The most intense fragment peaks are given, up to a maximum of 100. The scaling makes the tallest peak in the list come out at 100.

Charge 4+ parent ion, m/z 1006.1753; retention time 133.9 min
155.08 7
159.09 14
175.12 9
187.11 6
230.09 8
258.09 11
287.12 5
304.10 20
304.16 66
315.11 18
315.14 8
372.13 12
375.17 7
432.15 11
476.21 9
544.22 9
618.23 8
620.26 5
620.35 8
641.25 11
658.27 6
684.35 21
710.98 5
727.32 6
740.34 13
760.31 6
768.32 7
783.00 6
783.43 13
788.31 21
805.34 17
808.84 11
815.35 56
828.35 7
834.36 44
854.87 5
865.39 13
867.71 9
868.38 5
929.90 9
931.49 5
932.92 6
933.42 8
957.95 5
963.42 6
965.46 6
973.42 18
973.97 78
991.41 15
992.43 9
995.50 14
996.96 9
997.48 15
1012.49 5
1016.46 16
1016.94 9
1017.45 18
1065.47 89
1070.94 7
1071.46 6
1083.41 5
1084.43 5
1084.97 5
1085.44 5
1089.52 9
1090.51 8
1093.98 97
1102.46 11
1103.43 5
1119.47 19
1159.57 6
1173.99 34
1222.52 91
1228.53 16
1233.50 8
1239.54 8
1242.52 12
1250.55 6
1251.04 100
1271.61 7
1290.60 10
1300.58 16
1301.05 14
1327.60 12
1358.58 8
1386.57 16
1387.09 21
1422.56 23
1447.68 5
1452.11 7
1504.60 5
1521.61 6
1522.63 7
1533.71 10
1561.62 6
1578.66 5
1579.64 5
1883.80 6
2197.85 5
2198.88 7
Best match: LGEEDNFWQMGDVGPC[Carbamidomethyl]GPSSEIYVDRGEEYEGDER
Certainty: very high
Alternatives: nothing close
Modifications: carbamidomethylation on C16
Elemental formula: C170H245N45O65S2
Error: +0.8 ppm
Intensity explained: 69%
Bonds covered: 24 of 34
Source protein: Alanine--tRNA ligase (alaS, O67323)
Residues: 155-189
Taxon: Aquifex aeolicus
Order not fixed by the main ion series: L1-D5, G11-D12, V24-D25, G27-E29, Y30-E31, G32-D33
Assignments: {"155.08": "int GP", "159.09": "immonium W", "175.12": "y1", "230.09": "y4-17^2", "258.09": "int PC[Carbamidomethyl]", "304.10": "int MGD", "304.16": "y2", "315.11": "int GPC[Carbamidomethyl]", "315.14": "int WQ", "372.13": "int GPC[Carbamidomethyl]G", "432.15": "int QMGD", "476.21": "y4", "544.22": "b5", "620.26": "y10^2", "641.25": "b6-17", "658.27": "b6", "727.32": "y12^2", "768.32": "y6", "783.00": "y20^3", "788.31": "b7-17", "805.34": "b7", "808.84": "y13^2", "815.35": "y21^3", "834.36": "y22^3", "865.39": "y14^2", "929.90": "y15^2", "963.42": "a8", "973.42": "y16^2", "991.41": "b8", "1016.94": "y17^2", "1017.45": "y17^2+i", "1065.47": "y18^2", "1083.41": "y9", "1084.97": "y19-18^2", "1093.98": "y19^2", "1102.46": "b9-17", "1119.47": "b9", "1173.99": "y20^2", "1222.52": "y21^2", "1233.50": "b10-17", "1239.54": "y10", "1242.52": "y22-17^2", "1251.04": "y22^2", "1300.58": "y23^2", "1386.57": "y25^2", "1422.56": "b12", "1452.11": "y26^2", "1504.60": "b13-17", "1521.61": "b13", "1522.63": "b13+i", "1561.62": "b14-17", "1578.66": "b14"}

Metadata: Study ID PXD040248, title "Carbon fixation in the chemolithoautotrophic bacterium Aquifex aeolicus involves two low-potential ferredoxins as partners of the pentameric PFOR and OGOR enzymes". The sample was sourced from Aquifex aeolicus. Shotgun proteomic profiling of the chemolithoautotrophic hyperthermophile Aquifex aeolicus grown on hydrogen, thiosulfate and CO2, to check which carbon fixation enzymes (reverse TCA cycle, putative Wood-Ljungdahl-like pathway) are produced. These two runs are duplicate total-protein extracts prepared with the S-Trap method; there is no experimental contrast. Sample details: strain: VF5; material: cells; medium: SME mineral medium with thiosulfate under H2/CO2; time: late exponential phase; extract: total protein extract (5% SDS), S-Trap digestion. Cleaved with trypsin. Precursors were fragmented using HCD; instrument: Q Exactive.